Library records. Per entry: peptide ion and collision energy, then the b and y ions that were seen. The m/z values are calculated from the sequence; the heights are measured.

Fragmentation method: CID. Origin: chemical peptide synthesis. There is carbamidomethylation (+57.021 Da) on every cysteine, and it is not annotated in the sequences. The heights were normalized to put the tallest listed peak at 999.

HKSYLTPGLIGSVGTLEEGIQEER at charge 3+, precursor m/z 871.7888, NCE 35
258.632 10 b4^2
266.161 10 b2
304.162 90 y2
353.193 30 b3
365.698 10 b6^2
366.188 20 y6^2
414.224 30 b7^2
430.709 10 y7^2
433.204 120 y3
442.735 40 b8^2
495.230 10 y8^2
499.277 130 b9^2
516.257 20 b4
555.819 160 b10^2
561.263 320 y4
584.330 110 b11^2
602.296 40 y10^2
627.846 190 b12^2
629.341 110 b5
630.807 90 y11^2
674.347 250 y5
677.380 300 b13^2
680.341 110 y12^2
705.891 160 b14^2
723.857 80 y13^2
730.388 290 b6
731.368 719 y6
752.368 160 y14^2
756.414 330 b15^2
812.956 989 b16^2
827.441 270 b7
860.411 729 y7
884.462 50 b8
893.963 70 y17^2
941.999 999 b18^2
970.510 300 b19^2
989.453 919 y8
993.013 210 y19^2
997.547 170 b9
1027.052 330 b20^2
1049.555 100 y20^2
1091.081 420 b21^2
1102.537 280 y9
1110.631 200 b10
1131.087 30 y21^2
1155.602 360 b22^2
1167.652 120 b11
1174.603 20 y22^2
1203.585 220 y10
1220.124 130 b23^2
1238.650 20 y23^2
1254.684 80 b12
1260.607 659 y11
1353.753 110 b13
1359.675 60 y12
1410.774 20 b14
1446.707 10 y13
1503.729 60 y14
1511.822 20 b15

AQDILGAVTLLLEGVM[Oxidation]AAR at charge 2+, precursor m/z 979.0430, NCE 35
317.193 80 y3
428.214 140 b4
464.229 310 y4
544.810 150 y10^2
563.297 220 y5
598.320 120 b6
620.318 999 y6
669.357 110 b7
680.387 250 y13^2
708.898 579 y14^2
749.361 609 y7
765.440 310 y15^2
768.425 70 b8
821.982 100 y16^2
862.445 819 y8
869.473 260 b9
879.495 320 y17^2
943.524 120 y18^2
1088.613 230 y10
1095.641 460 b11
1189.661 120 y11
1208.725 130 b12
1288.729 260 y12
1337.767 549 b13
1416.788 390 y14
1493.857 270 b15
1642.956 70 y16
1711.930 70 b17
1782.967 480 b18

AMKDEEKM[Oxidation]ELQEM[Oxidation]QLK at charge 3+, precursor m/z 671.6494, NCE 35
446.207 130 b4
535.291 130 y4
554.736 130 b9^2
575.249 130 b5
591.281 87 y9^2
611.278 304 b10^2
655.328 174 y10^2
664.333 217 y5
704.292 130 b6
719.849 174 y11^2
739.829 87 b12^2
784.371 217 y12^2
792.392 434 y6
813.346 43 b13^2
832.387 217 b7
841.884 999 y13^2
877.376 130 b14^2
905.476 565 y7
933.918 217 b15^2
1034.519 87 y8

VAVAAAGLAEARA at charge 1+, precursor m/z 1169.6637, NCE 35
341.218 20 b4
412.255 40 b5
446.236 20 y4
483.293 110 b6
517.273 30 y5
540.314 90 b7
630.357 50 y6
653.398 200 b8
687.378 130 y7
724.435 90 b9
758.416 120 y8
829.453 150 y9
853.478 110 b10
900.490 100 y10
924.515 80 b11
999.558 80 y11
1070.595 30 y12
1080.616 999 b12

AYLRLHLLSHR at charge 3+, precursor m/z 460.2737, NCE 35
175.119 136 y1
200.109 30 y3^2
235.108 76 b2
252.650 30 b4^2
256.651 45 y4^2
312.178 76 y2
313.193 333 y5^2
348.192 45 b3
377.722 636 b6^2
381.722 227 y6^2
399.210 560 y3
434.264 999 b7^2
438.264 394 y7^2
490.806 318 b8^2
504.293 61 b4
512.294 772 y4
516.315 61 y8^2
534.322 121 b9^2
572.857 636 y9^2
602.851 121 b10^2
617.377 91 b5
625.378 424 y5
654.388 182 y10^2
754.436 318 b6
867.520 61 b7
980.604 30 b8

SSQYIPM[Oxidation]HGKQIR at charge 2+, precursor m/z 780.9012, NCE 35
303.130 53 b3
416.262 26 y3
466.193 263 b4
480.716 26 b8^2
491.766 131 y8^2
544.357 26 y4
548.308 26 y9^2
579.277 184 b5
601.378 105 y5
676.330 79 b6
693.869 263 y11^2
737.385 53 y12^2
738.437 79 y6
982.525 999 y8
1095.609 53 y9

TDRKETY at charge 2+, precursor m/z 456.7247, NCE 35
182.081 150 y1
217.082 50 b2
283.129 210 y2
315.664 50 b5^2
348.687 999 y5^2
366.188 400 b6^2
373.183 30 b3
406.201 90 y6^2
412.171 70 y3
501.278 130 b4
540.266 50 y4
630.321 230 b5
696.367 50 y5
731.368 100 b6

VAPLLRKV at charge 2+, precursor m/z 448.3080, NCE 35
171.113 20 b2
363.255 999 y6^2
381.250 60 b4
389.769 100 b7^2
398.774 120 y7^2
515.366 20 y4
628.450 10 y5
725.503 80 y6

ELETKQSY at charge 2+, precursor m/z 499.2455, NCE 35
182.081 999 y1
243.134 148 b2
269.113 481 y2
372.177 111 b3
378.182 222 y6^2
397.172 222 y3
408.709 629 b7^2
434.724 37 y7^2
473.224 111 b4
525.267 629 y4
626.314 703 y5
729.378 111 b6
755.357 444 y6
816.410 592 b7

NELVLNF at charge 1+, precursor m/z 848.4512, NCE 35
244.093 60 b2
280.129 30 y2
357.177 769 b3
393.213 100 y3
456.245 999 b4
492.282 180 y4
569.329 769 b5
605.366 140 y5
683.372 669 b6
734.408 30 y6

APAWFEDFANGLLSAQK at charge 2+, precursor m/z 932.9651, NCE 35
346.208 100 y3
415.740 50 y8^2
426.214 150 b4
433.241 300 y4
546.325 250 y5
573.282 200 b5
646.828 100 y12^2
659.409 100 y6
702.325 150 b6
716.430 450 y7
813.402 250 y14^2
817.352 350 b7
830.473 749 y8
848.920 100 y15^2
897.446 450 y16^2
901.510 999 y9
964.420 200 b8
1035.457 200 b9
1048.579 400 y10
1149.500 250 b10
1163.605 549 y11
1206.521 100 b11
1292.648 699 y12
1319.605 100 b12
1432.690 250 b13
1439.717 699 y13
1519.722 50 b14
1590.759 150 b15
1625.796 100 y14
1696.833 50 y15
1718.817 100 b16

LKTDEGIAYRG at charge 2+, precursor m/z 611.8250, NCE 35
232.140 10 y2
242.186 180 b2
343.234 40 b3
379.208 20 b7^2
383.198 10 y7^2
395.204 60 y3
414.727 10 b8^2
440.712 30 y8^2
458.261 120 b4
466.241 240 y4
491.235 30 y9^2
496.258 20 b9^2
555.283 340 y10^2
574.309 430 b10^2
579.325 130 y5
587.304 100 b5
636.346 310 y6
644.325 30 b6
757.409 110 b7
765.389 230 y7
828.446 50 b8
880.416 230 y8
981.464 999 y9
991.509 30 b9